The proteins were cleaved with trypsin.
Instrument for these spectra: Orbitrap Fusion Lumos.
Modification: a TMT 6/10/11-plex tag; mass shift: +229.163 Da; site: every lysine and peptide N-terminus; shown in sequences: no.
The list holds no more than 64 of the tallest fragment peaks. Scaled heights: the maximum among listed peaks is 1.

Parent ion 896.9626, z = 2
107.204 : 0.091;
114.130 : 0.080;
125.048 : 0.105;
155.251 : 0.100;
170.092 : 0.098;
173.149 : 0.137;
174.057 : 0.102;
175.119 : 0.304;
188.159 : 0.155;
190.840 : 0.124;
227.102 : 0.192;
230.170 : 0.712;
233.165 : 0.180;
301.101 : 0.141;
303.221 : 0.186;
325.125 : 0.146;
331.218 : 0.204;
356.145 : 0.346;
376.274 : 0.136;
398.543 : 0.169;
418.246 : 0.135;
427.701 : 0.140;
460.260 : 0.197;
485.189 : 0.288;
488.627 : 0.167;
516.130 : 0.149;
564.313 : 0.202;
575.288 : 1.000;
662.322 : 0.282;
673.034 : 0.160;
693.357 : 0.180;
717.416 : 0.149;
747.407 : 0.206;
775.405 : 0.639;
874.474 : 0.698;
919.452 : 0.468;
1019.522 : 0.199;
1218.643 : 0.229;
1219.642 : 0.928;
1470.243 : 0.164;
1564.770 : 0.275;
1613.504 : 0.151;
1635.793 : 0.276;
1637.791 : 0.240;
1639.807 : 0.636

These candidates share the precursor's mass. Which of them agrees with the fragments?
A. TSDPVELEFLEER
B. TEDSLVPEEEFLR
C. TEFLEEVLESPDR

Choice B, TEDSLVPEEEFLR.

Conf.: 99%
Marked peaks: y(1) (175.119) | y(4) (564.313) | y(5) (693.357) | y(7) (919.452) | y(10) (1218.643) | b(1) (331.218) | b(2) (460.260) | b(3) (575.288) | b(4) (662.322) | b(5) (775.405) | b(6) (874.474) | y(3)-17 (418.246) | a(1) (303.221) | a(5) (747.407) | internal PEE (356.145) | internal PEEE (485.189) | intact tag (230.170)